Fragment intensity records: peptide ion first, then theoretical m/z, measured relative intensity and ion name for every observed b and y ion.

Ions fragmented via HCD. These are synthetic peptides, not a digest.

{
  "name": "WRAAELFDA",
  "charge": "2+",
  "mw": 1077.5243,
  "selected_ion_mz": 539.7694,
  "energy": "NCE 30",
  "peakList": [[205.082, 669, "y2"], [243.135, 20, "b4++"], [307.656, 30, "b5++"], [343.188, 60, "b2"], [352.150, 80, "y3"], [364.198, 100, "b6++"], [414.225, 10, "b3"], [437.732, 40, "b7++"], [485.262, 80, "b4"], [495.246, 40, "b8++"], [614.305, 569, "b5"], [727.389, 999, "b6"], [874.457, 609, "b7"], [989.484, 140, "b8"]]
}

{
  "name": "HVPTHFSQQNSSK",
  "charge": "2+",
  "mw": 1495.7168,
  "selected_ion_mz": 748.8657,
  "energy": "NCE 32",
  "peakList": [[147.113, 20, "y1"], [234.145, 30, "y2"], [237.135, 889, "b2"], [321.177, 30, "y3"], [435.220, 30, "y4"], [531.759, 120, "b9++"], [563.278, 20, "y5"], [582.276, 30, "y10++"], [630.802, 360, "y11++"], [680.336, 90, "y12++"], [691.337, 20, "y6"], [778.369, 100, "y7"], [925.437, 110, "y8"], [1062.496, 80, "y9"], [1163.544, 30, "y10"], [1260.597, 999, "y11"], [1359.665, 10, "y12"]]
}

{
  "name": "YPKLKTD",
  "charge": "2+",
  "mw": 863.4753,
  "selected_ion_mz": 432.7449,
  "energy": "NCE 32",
  "peakList": [[134.045, 50, "y1"], [235.092, 110, "y2"], [261.123, 70, "b2"], [302.687, 60, "y5++"], [351.213, 999, "y6++"], [363.187, 170, "y3"], [366.226, 50, "b6++"], [389.218, 30, "b3"], [476.271, 230, "y4"], [502.302, 40, "b4"], [604.366, 380, "y5"], [630.397, 20, "b5"], [701.419, 410, "y6"]]
}

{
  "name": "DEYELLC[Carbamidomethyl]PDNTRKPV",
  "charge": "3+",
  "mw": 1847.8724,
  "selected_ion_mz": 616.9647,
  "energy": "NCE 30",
  "peakList": [[118.086, 60, "y1"], [215.139, 390, "y2"], [245.077, 909, "b2"], [343.234, 40, "y3"], [357.716, 40, "y6++"], [408.140, 180, "b3"], [463.756, 539, "y8++"], [537.183, 150, "b4"], [543.772, 939, "y9++"], [600.314, 509, "y10++"], [650.267, 50, "b5"], [656.856, 659, "y11++"], [714.426, 150, "y6"], [721.377, 589, "y12++"], [802.909, 539, "y13++"], [829.453, 60, "y7"], [926.505, 999, "y8"], [1086.536, 310, "y9"], [1199.620, 60, "y10"]]
}

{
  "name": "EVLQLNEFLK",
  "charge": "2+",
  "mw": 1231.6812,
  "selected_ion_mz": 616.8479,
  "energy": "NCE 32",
  "peakList": [[147.113, 223, "y1"], [229.118, 574, "b2"], [260.197, 149, "y2"], [342.202, 64, "b3"], [407.265, 202, "y3"], [446.250, 53, "y7++"], [470.261, 42, "b4"], [502.792, 74, "y8++"], [536.308, 106, "y4"], [650.351, 478, "y5"], [763.435, 999, "y6"], [891.493, 553, "y7"], [1004.578, 638, "y8"], [1103.646, 21, "y9"]]
}

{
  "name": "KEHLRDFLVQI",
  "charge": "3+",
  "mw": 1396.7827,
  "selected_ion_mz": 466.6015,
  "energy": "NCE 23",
  "peakList": [[132.102, 200, "y1"], [260.160, 50, "y2"], [463.746, 20, "b7++"], [520.288, 519, "b8++"], [569.822, 999, "b9++"], [570.830, 130, "y9++"], [633.851, 589, "b10++"], [1138.637, 10, "b9"]]
}

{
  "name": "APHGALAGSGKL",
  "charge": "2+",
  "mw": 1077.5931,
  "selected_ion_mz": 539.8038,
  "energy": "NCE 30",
  "peakList": [[132.102, 40, "y1"], [169.097, 50, "b2"], [260.197, 30, "y2"], [306.156, 80, "b3"], [317.218, 30, "y3"], [363.178, 20, "b4"], [455.759, 999, "y10++"], [461.272, 40, "y5"], [474.257, 40, "b11++"], [504.285, 120, "y11++"], [532.309, 20, "y6"], [547.299, 60, "b6"], [618.336, 40, "b7"], [645.393, 20, "y7"], [716.430, 30, "y8"], [762.389, 40, "b9"], [773.452, 150, "y9"], [819.411, 70, "b10"], [910.510, 110, "y10"]]
}